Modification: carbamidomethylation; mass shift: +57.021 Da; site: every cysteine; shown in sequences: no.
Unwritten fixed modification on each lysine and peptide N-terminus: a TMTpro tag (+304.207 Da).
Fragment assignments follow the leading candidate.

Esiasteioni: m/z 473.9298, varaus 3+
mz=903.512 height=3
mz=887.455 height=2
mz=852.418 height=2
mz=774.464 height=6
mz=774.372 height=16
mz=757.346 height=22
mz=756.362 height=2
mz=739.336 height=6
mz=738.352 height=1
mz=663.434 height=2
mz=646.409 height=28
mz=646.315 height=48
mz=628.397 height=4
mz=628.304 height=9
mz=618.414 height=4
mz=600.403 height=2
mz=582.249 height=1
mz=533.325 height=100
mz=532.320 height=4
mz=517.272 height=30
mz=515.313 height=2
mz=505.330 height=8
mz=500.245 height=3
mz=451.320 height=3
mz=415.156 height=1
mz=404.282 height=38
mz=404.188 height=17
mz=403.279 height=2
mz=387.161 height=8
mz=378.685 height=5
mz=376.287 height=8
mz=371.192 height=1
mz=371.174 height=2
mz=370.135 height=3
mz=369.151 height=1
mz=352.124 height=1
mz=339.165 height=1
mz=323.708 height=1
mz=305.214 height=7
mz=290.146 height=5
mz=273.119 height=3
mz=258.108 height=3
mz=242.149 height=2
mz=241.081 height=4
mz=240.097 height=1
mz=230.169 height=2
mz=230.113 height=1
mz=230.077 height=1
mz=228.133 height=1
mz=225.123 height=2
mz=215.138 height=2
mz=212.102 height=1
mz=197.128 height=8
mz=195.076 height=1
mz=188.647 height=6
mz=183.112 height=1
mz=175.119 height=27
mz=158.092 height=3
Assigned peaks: 175.119 y1, 290.146 y2, 404.188 y3, 517.272 y4, 646.315 y5, 774.372 y6, 887.455 y7, 404.282 b1, 533.325 b2, 646.409 b3, 774.464 b4, 903.512 b5, 158.092 y1-NH3, 273.119 y2-NH3, 387.161 y3-NH3, 500.245 y4-NH3, 628.304 y5-H2O, 756.362 y6-H2O, 757.346 y6-NH3, 378.685 y6-H2O++, 515.313 b2-H2O, 628.397 b3-H2O, 376.287 a1, 505.330 a2, 618.414 a3, 228.133 int(LN), 230.077 int(ND), 230.113 int(QE-CO), 240.097 int(QE-H2O), 242.149 int(LQ), 258.108 int(QE), 371.192 int(ELQ), 305.214 tag ion
Candidates:
  VELQELNDR: 99%
Chemical formula: C54[13C]7H103N15[15N]2O21 | Calculated mass: 1418.7690 Da | Precursor mass error: -1.0 ppm | Bonds covered: 8 of 8 | Observed mass: 1418.768 Da

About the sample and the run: Sample source (organism): Homo sapiens. Experimental condition: run type: fraction series; extract: Fe-NTA phosphopeptide enrichment; fraction: 16. Cleaved with trypsin. Instrument: Orbitrap Ascend; fragmentation: HCD.